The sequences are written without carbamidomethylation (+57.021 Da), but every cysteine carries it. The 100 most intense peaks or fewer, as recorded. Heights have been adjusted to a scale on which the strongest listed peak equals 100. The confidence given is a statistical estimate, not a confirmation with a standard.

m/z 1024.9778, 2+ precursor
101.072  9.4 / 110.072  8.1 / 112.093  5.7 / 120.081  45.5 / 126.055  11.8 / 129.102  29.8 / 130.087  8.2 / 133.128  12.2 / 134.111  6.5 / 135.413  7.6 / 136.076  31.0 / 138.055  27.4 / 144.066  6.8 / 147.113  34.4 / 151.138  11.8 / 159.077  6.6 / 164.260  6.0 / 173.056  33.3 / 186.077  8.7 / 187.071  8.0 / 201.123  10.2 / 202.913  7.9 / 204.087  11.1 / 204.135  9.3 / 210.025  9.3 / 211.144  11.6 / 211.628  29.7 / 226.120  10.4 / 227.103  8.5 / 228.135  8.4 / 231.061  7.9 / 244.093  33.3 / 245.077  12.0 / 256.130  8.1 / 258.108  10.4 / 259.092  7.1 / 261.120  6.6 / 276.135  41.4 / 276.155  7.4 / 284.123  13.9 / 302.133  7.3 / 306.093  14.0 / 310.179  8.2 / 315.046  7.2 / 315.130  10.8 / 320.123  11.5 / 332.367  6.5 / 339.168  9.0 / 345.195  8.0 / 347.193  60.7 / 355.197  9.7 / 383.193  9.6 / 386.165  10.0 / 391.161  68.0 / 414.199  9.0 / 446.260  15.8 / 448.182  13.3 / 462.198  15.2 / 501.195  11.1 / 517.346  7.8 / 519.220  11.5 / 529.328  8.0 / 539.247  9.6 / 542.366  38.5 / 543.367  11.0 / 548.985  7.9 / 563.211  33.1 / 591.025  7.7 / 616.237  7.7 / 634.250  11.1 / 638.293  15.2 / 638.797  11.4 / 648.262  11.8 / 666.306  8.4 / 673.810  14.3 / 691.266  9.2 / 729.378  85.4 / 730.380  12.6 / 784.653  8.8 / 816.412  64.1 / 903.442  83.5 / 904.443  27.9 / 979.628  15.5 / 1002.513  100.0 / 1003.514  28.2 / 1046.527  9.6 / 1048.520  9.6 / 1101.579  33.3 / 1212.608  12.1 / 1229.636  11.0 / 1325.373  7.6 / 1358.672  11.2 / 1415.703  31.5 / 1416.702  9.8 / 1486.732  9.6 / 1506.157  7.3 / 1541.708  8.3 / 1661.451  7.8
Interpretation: (+43.01)-EFQDAGEQVVSSPADVAEK, 99%
Modified residues: carbamylation on the N-terminus; Theoretical neutral mass: 2047.9334 Da; Intensity explained: 65%; Species: Homo sapiens; Precursor neutral mass: 2047.941 Da
Labelled peaks:
imm. Q: 101.07
imm. F: 120.08
y1-H2O: 129.10
y1-NH3: 130.09
y1: 147.11
int. DA-CO: 159.08
b1: 173.06
int. DA: 187.07
int. QV: 228.14
int. QD: 244.09
int. SPA: 256.13
int. EQ: 258.11
int. FQ: 276.14
y2: 276.16
int. PAD: 284.12
int. QDA: 315.13
b2: 320.12
y3: 347.19
int. PADV: 383.19
int. AGEQ: 386.17
int. FQD: 391.16
int. GEQV: 414.20
y4: 446.26
b3: 448.18
int. FQDA: 462.20
b4: 563.21
b5-H2O: 616.24
b5: 634.25
b6: 691.27
y7: 729.38
y7 13C: 730.38
y8: 816.41
y9: 903.44
y9 13C: 904.44
y10: 1002.51
y10 13C: 1003.51
y11: 1101.58
y12-NH3: 1212.61
y12: 1229.64
y13: 1358.67
y14: 1415.70
y14 13C: 1416.70
y15: 1486.73

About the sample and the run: Sample species: Homo sapiens. Cleavage enzyme: trypsin. How were the ions fragmented? By HCD.